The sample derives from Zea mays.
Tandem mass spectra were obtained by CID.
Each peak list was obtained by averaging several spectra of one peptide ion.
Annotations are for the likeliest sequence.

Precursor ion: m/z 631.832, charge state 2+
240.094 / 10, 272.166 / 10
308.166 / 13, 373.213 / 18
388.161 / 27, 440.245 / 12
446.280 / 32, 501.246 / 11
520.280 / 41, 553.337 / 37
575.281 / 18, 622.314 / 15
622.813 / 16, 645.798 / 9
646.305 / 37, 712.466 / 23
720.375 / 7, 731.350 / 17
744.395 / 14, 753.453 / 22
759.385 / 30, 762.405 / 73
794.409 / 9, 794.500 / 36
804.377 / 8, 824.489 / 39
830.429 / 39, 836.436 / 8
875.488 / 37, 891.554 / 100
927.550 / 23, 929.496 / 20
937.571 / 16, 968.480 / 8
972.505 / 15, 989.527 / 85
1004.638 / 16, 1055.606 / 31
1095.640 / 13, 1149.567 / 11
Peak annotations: [(272.166, "y2+"), (373.213, "y3+"), (520.280, "y4+"), (762.405, "y6+"), (875.488, "y7+"), (989.527, "y8+"), (1149.567, "y9+"), (575.281, "y9++"), (388.161, "b3+"), (501.246, "b4+"), (744.395, "y6-H2O+"), (972.505, "y8-NH3+"), (622.813, "prec-H2O++")]
Peptide: LC[Carbamidomethyl]NLELFTPR - 99%
Elemental formula: C56H91N15O16S; Calculated monoisotopic mass: 1261.6489 Da; Backbone bonds with an ion: 7 of 9; Residues whose order the peaks leave open: E5-L6, P9-R10